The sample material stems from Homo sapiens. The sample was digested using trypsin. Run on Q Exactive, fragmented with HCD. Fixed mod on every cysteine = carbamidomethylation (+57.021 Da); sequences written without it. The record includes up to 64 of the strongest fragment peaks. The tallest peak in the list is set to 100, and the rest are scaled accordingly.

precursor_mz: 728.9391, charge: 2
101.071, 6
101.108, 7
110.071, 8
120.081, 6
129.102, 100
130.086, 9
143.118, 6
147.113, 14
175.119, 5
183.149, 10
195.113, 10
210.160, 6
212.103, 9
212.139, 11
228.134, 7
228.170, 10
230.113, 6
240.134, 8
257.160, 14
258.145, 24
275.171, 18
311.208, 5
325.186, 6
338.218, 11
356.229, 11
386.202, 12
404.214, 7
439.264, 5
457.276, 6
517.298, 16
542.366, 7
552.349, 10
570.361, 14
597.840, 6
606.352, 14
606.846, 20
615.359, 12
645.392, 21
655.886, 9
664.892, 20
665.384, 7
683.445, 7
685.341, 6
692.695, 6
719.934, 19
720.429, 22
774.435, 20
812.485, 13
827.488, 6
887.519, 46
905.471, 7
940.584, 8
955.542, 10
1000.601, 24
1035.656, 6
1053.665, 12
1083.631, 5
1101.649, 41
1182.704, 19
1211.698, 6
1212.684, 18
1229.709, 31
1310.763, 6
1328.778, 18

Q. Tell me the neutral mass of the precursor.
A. 1455.864 Da, found by subtracting 1.00728 from the m/z and multiplying the difference by 2.

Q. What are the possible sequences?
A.
* KVQTILEKLEQK (prob. 0.99)

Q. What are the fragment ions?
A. 129.102 is y1-H2O | 887.519 is y7 | 1101.649 is y9 | 1229.709 is y10 | 258.145 is y2-NH3 | 1000.601 is y8 | 720.429 is p-NH3^2 | 645.392 is y5 | 664.892 is y11^2 | 606.846 is y10-NH3^2 | 774.435 is y6 | 719.934 is p-H2O^2 | 1182.704 is b10 | 1328.778 is y11 | 1212.684 is y10-NH3 | 275.171 is y2 | 517.298 is y4 | 606.352 is y10-H2O^2 | 147.113 is y1 | 257.160 is y2-H2O | 570.361 is b5 | 812.485 is b7 | 615.359 is y10^2 | 386.202 is y3-H2O | 1053.665 is b9 | 338.218 is b3-H2O | 356.229 is b3 | 228.170 is b2 | 552.349 is b5-H2O | 130.086 is y1-NH3 | 655.886 is b11^2 | 212.103 is QT-H2O internal | 940.584 is b8 | 404.214 is y3 | 542.366 is a5 | 683.445 is b6 | 101.108 is a1 | 228.134 is VQ internal | 230.113 is QT internal | 1211.698 is y10-H2O | 1035.656 is b9-H2O | 1310.763 is b11 | 101.071 is immonium Q | 457.276 is b4 | 210.160 is b2-H2O | 439.264 is b4-H2O | 1083.631 is y9-H2O

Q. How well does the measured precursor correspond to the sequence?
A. Theory gives m/z 728.9403; the error is then -1.7 ppm.

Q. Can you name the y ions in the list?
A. y1, y2, y3, y4, y5, y6, y7, y8, y9, y10 and y11.

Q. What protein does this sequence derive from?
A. BAG family molecular chaperone regulator 3 (BAG3, O95817), residues 486 to 497.

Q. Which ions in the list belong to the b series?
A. b2, b3, b4, b5, b6, b7, b8, b9, b10 and b11.